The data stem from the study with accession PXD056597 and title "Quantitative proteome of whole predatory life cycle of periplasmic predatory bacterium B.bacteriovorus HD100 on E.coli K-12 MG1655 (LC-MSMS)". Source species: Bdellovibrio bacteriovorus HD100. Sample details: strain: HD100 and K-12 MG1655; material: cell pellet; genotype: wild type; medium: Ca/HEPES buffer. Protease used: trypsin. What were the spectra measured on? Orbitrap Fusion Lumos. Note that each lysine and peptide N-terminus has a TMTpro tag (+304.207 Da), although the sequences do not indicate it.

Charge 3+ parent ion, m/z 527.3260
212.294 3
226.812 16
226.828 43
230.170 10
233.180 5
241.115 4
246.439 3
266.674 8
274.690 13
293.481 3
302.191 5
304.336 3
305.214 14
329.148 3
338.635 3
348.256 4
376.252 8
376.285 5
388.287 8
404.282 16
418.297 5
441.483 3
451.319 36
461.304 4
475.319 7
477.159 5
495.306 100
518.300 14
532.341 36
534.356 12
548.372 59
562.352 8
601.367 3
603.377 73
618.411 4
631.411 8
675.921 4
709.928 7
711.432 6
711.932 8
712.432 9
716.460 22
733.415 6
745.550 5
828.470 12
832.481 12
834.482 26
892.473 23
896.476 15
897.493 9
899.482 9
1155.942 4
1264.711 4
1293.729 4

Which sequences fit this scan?
VQAIQSTPK
Match probability: 98%

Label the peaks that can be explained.
451.319 y(1)
548.372 y(2)
274.690 y(2)^2
404.282 b(1)
532.341 b(2)
603.377 b(3)
716.460 b(4)
631.411 y(3)-H2O
376.285 a(1)
305.214 tag ion

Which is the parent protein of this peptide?
Bifunctional protein GlmU (glmU, Q6MHV9), residues 208 to 216.

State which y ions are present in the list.
y1 and y2.